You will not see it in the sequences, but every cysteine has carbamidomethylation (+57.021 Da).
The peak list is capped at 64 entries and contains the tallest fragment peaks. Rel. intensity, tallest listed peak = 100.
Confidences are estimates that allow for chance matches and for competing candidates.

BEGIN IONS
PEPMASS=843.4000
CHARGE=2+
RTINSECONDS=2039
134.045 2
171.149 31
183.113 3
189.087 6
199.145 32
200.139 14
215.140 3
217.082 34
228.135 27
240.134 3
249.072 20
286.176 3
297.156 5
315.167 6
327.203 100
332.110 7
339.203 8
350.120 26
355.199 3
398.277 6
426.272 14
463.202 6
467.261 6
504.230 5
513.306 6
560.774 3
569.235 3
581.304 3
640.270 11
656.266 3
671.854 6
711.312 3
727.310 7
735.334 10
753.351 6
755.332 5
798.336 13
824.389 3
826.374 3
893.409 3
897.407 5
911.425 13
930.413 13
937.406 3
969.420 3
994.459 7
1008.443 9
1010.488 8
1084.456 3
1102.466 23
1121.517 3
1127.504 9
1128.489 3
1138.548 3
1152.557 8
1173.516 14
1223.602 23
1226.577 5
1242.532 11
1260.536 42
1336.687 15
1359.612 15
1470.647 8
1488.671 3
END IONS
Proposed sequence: VVQVSAGDSHTAALTDD (confident, 99%)
PTMs: none
Molecular formula: C69H112N20O29
Theoretical neutral mass: 1684.7904 Da
Precursor mass error: -2.9 ppm
Intensity explained: 74%
Bonds covered: 11 of 16
Protein: Regulator of chromosome condensation (RCC1, P18754)
Position in protein: 121-137
Neutral mass: 1684.785 Da
Order not shown by the fragments: G7-D8, S9-A12
Annotation:
134.045  y1
171.149  a2
189.087  internal-TD-CO
199.145  b2
200.139  internal-VQ-CO
215.140  internal-LT
217.082  internal-TD
228.135  internal-VQ
249.072  y2
286.176  internal-ALT
297.156  internal-QVS-H2O
315.167  internal-QVS
327.203  b3
332.110  y3-H2O
350.120  y3
398.277  a4
426.272  b4
463.202  y4
513.306  b5
735.334  y15-H2O++
930.413  y9
1084.456  y11-H2O
1102.466  y11
1152.557  b12
1223.602  b13
1242.532  y13-H2O
1260.536  y13
1336.687  b14
1359.612  y14
1470.647  y15-NH3

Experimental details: The specimen is from Homo sapiens. Peptide fragmentation: HCD.